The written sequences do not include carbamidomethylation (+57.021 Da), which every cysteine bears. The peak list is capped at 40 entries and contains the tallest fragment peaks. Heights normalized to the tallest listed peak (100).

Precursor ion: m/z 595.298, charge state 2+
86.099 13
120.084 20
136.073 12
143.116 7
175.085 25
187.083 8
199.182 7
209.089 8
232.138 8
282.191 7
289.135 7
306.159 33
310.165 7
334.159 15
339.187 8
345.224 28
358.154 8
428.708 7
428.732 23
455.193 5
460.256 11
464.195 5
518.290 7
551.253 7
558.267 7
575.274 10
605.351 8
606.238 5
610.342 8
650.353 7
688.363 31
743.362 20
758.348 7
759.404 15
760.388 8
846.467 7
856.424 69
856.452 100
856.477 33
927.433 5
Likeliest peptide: FWPAIDDGLR
Estimated probability: 99%
Mods: none | Chemical formula: C56H80N14O15 | Calculated mass: 1188.5928 Da | Cleavages seen: 6 of 9 | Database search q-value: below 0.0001 | Taxon: Homo sapiens | Measured neutral mass: 1188.581 Da | Residues the ladder does not order: F1-W2, G8-R10
Assignments: imm(L/I) = 86.10, a(2) = 306.16, b(2) = 334.16, y(3) = 345.22, y(8)(2+) = 428.73, y(4) = 460.26, y(5) = 575.27, y(6) = 688.36, y(7) = 759.40, y(8) = 856.45

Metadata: Taxonomy: Homo sapiens. One-shot shotgun proteome profiling of a human induced pluripotent stem cell line without prefractionation, using a long monolithic silica C18 capillary column and a long gradient. Measurements were made in triplicate to build a customised protein database. Sample conditions: strain: 201B7 induced pluripotent stem cell line (passage 32); material: cell lysate tryptic digest. Enzyme used for proteolysis: trypsin. Acquisition instrument: TripleTOF 5600.